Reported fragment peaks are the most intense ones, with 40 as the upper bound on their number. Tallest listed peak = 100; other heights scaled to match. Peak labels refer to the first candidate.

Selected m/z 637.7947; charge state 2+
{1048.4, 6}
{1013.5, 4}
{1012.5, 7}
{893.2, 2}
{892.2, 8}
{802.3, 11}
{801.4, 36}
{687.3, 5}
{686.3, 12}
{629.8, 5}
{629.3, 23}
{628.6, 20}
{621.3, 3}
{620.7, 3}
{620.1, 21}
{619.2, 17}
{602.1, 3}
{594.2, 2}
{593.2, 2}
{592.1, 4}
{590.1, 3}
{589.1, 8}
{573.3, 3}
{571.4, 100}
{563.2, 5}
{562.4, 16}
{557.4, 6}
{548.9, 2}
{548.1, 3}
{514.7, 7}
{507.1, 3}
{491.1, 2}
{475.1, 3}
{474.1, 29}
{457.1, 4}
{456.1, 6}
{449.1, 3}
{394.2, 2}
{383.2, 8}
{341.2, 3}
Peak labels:
m/z 571.4: b10(2+)
m/z 801.4: b7
m/z 474.1: y4
m/z 628.6: prec-H2O(2+)
m/z 562.4: b10-H2O(2+)
m/z 686.3: b6
m/z 802.3: b7 13C
m/z 589.1: y5
m/z 892.2: y8
m/z 383.2: b3
m/z 1012.5: b9
m/z 557.4: b5
m/z 456.1: y4-H2O
m/z 1048.4: y9
m/z 687.3: b6 13C
m/z 1013.5: b9 13C
m/z 475.1: y4 13C
m/z 590.1: y5 13C
m/z 893.2: y8 13C
Ranked matches:
#1 IIRSSEDPNED	near certain
PTMs: none
Theoretical neutral mass: 1273.5786 Da
Bonds covered: 7 of 10
Source protein: Immunoglobulin J chain (JCHAIN, P01591)
Protein positions: 44-54

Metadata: The sample under study is from Homo sapiens. The digesting enzyme was trypsin. Tandem mass spectra were obtained on LTQ Orbitrap Velos. Expect fragment mass errors of up to 0.5 m/z.